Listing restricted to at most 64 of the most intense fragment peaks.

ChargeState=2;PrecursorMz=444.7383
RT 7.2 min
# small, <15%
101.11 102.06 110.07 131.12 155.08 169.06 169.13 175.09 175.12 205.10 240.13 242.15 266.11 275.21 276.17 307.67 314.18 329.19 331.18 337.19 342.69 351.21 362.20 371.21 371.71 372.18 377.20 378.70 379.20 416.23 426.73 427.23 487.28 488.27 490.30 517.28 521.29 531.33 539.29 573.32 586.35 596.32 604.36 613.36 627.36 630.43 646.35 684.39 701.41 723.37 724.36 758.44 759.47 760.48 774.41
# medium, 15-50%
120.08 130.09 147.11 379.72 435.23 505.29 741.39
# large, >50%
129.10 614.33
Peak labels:
- y1+, 147.11
- y2+, 275.21
- y4+, 490.30
- y5+, 627.36
- y5++, 314.18
- y6+, 684.39
- y6++, 342.69
- y7+, 741.39
- y7++, 371.21
- b2+, 205.10
- y1-H2O+, 129.10
- y1-NH3+, 130.09
- y7-H2O++, 362.20
- b7-H2O+, 724.36
- imm K, 101.11
- imm H, 110.07
- imm F, 120.08
Rank 1: FGGHTNKK
Assignment confidence: 0.99
Mods: none
Calculated mass: 887.4613 Da
Precursor error: +0.8 ppm
Bonds covered: 6 of 7
Precursor neutral mass: 887.462 Da
Peptide ends: one end was not made by the enzyme

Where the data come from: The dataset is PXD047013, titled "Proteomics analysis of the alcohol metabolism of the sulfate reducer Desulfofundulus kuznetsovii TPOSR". The specimen is from Desulfofundulus sp. TPOSR. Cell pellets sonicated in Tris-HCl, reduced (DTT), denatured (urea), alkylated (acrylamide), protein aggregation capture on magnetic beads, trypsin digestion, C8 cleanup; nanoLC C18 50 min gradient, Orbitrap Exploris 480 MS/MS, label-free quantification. Recorded for this sample: strain: TPOSR (DSM 110707); genome: GCF_011393055.1; material: cells; treatment: lactate (20 mM) as electron donor; time: mid-exponential phase. The protease used was trypsin. Tandem mass spectra were obtained on Orbitrap Exploris 480 by means of HCD fragmentation.